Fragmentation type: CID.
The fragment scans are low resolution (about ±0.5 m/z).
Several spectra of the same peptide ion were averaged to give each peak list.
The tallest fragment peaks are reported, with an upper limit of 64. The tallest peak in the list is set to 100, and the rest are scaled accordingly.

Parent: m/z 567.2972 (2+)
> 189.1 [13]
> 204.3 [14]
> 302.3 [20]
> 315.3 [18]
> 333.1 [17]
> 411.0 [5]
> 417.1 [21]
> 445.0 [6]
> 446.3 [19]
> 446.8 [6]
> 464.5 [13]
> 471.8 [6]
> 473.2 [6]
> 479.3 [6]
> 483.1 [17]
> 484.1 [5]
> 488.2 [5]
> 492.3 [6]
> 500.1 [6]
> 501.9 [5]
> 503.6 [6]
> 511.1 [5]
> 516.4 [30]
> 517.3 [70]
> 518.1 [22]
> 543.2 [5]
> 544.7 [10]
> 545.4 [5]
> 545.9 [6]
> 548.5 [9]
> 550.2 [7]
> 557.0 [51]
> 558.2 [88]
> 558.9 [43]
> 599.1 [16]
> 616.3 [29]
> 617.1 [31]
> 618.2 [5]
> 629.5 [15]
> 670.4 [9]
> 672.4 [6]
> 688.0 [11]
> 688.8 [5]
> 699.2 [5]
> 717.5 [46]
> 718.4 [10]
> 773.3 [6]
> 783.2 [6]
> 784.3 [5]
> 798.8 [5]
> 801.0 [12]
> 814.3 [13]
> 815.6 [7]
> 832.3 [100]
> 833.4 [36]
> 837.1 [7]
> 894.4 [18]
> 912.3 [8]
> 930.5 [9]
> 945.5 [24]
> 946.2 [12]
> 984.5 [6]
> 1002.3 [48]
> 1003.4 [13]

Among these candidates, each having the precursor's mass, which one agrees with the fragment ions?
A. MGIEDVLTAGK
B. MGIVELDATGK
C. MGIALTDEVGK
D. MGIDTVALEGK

The answer is D.

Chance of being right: 0.99
Fragment matches: {"b2": 189.1, "y2": 204.3, "b3": 302.3, "y3": 333.1, "b4": 417.1, "y4": 446.3, "y9++": 473.2, "y10++": 501.9, "y5": 517.3, "precursor-H2O++": 558.2, "b6-H2O or y6-NH3": 599.1, "y6": 616.3, "b6": 617.1, "b6 isotope": 618.2, "b7-H2O": 670.4, "y7-H2O": 699.2, "y7": 717.5, "y7 isotope": 718.4, "b8-H2O": 783.2, "y8-H2O": 814.3, "y8": 832.3, "y8 isotope": 833.4, "b9-H2O": 912.3, "b9": 930.5, "y9": 945.5, "y10-H2O": 984.5, "y10": 1002.3, "y10 isotope": 1003.4}